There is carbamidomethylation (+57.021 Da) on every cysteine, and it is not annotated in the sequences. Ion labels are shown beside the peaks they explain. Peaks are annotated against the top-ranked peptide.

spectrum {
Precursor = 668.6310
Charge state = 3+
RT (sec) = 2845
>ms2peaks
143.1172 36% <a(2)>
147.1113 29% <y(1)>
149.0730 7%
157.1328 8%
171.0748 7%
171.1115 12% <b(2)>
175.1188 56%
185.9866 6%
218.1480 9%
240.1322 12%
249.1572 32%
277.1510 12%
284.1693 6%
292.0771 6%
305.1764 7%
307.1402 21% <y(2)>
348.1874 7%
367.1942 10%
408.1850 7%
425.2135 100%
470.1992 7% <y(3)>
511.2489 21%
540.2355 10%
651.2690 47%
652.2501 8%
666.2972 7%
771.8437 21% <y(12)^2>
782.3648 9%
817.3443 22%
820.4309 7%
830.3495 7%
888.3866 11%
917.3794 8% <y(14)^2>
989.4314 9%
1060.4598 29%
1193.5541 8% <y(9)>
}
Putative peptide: GLMCPDHKEEVTHYCK
Confidence: fairly high
Close rivals: none
Mass error: +0.6 ppm | Explained intensity: 23% | Bonds covered: 6 of 15 | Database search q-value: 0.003 | Protein: Tripartite motif-containing protein 46 (Trim46, Q7TNM2) | Protein's organism: Mus musculus | Neutral mass: 2002.871 Da | Stretches of unproven order: G1-L2, M3-C4, P5-H7, K8-H13

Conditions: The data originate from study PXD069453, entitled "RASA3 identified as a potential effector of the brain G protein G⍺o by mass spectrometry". Sample source (organism): Mus musculus. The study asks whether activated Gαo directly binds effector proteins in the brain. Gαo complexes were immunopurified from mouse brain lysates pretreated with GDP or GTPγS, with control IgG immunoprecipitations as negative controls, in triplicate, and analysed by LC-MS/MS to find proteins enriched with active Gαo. The sample: material: whole brain lysate immunoprecipitate; treatment: anti-Gαo IP, GTPγS; dose: 100 µM nucleotide; extract: gel plug in-gel tryptic digest. Digestion enzyme: trypsin. Instrument for these spectra: Q Exactive Plus.